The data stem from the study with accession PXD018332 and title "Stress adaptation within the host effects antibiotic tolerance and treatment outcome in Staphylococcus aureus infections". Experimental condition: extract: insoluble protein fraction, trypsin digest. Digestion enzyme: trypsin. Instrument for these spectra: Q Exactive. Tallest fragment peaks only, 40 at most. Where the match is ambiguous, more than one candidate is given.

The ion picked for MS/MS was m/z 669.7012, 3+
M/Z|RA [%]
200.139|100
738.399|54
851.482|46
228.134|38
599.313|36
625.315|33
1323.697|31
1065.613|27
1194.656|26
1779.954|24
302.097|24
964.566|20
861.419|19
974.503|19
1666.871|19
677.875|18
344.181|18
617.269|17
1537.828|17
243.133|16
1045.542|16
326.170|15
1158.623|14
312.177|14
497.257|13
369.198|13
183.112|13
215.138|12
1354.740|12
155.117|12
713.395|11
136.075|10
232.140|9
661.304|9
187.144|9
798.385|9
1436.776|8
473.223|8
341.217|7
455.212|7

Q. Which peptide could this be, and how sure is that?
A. NIIETIEETLIIQQHGR (99%)

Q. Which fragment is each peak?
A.
- internal TI-CO, 187.144
- a2, 200.139
- internal TI, 215.138
- b2, 228.134
- y2, 232.140
- internal IE, 243.133
- internal IET-H2O, 326.170
- b3, 341.217
- internal IET, 344.181
- y3, 369.198
- internal ETIE, 473.223
- y4, 497.257
- y5, 625.315
- y6, 738.399
- y7, 851.482
- y8, 964.566
- y9, 1065.613
- y10, 1194.656
- y11, 1323.697
- y12, 1436.776
- y13, 1537.828
- y14, 1666.871
- y15, 1779.954